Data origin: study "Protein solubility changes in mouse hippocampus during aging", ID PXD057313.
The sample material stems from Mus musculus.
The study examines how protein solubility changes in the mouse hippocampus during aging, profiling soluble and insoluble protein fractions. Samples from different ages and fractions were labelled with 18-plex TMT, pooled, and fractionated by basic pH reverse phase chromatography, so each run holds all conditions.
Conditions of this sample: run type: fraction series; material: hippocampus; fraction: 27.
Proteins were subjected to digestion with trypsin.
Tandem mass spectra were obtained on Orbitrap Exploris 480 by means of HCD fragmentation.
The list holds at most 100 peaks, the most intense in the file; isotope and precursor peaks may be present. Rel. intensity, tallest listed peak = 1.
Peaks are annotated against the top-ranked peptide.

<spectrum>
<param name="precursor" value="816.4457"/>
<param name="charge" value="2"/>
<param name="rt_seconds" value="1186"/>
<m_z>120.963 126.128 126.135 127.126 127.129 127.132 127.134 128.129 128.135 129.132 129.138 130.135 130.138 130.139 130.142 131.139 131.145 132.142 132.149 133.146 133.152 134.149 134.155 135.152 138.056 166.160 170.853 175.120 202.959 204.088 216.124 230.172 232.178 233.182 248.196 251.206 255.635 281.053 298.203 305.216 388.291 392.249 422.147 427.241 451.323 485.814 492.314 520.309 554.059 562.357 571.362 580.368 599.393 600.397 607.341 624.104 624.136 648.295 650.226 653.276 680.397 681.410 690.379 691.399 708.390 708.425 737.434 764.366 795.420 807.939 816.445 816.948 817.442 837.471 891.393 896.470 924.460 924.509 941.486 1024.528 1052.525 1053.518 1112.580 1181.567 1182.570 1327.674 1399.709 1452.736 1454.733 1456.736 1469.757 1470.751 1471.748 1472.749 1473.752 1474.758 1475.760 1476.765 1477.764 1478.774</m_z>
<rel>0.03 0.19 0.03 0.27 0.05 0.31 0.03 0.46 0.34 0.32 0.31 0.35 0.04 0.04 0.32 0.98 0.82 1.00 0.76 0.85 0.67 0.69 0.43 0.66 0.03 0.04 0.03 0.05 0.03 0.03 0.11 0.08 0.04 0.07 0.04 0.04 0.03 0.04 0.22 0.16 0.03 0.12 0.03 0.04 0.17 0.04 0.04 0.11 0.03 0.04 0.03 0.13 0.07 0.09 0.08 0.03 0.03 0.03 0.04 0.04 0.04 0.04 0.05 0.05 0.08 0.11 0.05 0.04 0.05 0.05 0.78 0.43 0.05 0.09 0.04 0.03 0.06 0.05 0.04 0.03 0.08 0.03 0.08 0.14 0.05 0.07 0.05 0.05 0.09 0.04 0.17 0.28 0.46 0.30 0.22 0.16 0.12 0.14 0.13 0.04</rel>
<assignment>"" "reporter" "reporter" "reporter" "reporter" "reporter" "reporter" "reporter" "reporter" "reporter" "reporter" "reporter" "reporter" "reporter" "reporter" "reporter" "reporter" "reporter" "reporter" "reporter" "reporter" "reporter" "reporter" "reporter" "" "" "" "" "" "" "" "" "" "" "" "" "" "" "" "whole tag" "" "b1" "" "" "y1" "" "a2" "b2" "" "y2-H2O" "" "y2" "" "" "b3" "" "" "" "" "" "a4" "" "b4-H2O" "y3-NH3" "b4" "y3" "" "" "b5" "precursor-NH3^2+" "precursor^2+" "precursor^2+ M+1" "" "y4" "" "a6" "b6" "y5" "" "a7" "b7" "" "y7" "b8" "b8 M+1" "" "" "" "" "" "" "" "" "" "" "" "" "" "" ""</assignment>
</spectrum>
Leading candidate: [TMTpro]-SQSTSEQEK[TMTpro] (99%)
Formula: C55[13C]14H116N14[15N]4O26
Error: +6.7 ppm
Share of listed intensity explained: 76%
Cleavages seen: 8 of 8
Organism: Mus musculus
Stretches of unproven order: none